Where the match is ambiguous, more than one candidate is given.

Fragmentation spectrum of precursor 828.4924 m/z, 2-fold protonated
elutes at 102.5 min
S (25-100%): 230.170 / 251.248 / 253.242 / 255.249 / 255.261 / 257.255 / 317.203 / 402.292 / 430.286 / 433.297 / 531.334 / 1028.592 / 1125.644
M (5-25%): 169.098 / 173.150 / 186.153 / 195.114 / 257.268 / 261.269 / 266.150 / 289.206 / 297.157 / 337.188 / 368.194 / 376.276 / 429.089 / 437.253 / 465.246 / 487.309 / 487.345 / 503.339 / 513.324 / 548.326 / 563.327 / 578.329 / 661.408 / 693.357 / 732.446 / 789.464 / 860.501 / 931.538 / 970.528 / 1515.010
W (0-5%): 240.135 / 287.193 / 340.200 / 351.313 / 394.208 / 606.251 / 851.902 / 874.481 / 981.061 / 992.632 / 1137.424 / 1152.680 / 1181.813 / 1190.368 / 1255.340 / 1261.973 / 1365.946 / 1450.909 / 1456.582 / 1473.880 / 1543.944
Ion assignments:
- y1, 376.276
- y2, 433.297
- y3, 548.326
- y4, 661.408
- y5, 732.446
- y6, 789.464
- y7, 860.501
- y8, 931.538
- y9, 1028.592
- y10, 1125.644
- y10^2, 563.327
- b1, 317.203
- b2, 430.286
- b3, 531.334
- b3-H2O, 513.324
- a1, 289.206
- a2, 402.292
- a3, 503.339
- int PA, 169.098
- int PP, 195.114
- int PAA, 240.135
- int PPA, 266.150
- int PAAG, 297.157
- int PPAA, 337.188
- int PAAGA, 368.194
- int PPAAG, 394.208
- int PPAAGA, 465.246
- tag ion, 230.170
Sequence: [TMT6plex]-SLTPPAAGAIDGK[TMT6plex] (confident)
Chemical formula: C68[13C]8H128N16[15N]2O22
Precursor error: +2.6 ppm
Share of listed intensity explained: 54%
Bonds covered: 12 of 12
Protein match: ATPase family AAA domain containing 3A (A0A3Q2EJQ0)
Protein positions: 576-588
Organism: Cyprinodon variegatus
Order taken from the database: none

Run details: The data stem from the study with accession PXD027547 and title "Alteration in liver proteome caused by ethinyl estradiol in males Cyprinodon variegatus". Taxonomy: Cyprinodon variegatus. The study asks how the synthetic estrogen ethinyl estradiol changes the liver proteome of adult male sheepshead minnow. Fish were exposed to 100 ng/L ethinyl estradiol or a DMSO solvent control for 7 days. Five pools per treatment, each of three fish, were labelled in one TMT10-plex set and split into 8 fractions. Experimental condition: run type: fraction series; material: liver; sex: male; TMT mix: 5 ethinyl estradiol 100 ng/L pools and 5 solvent control (DMSO) pools; time: 7 days exposure. Protein cleavage by trypsin. What were the spectra measured on? LTQ Orbitrap Elite.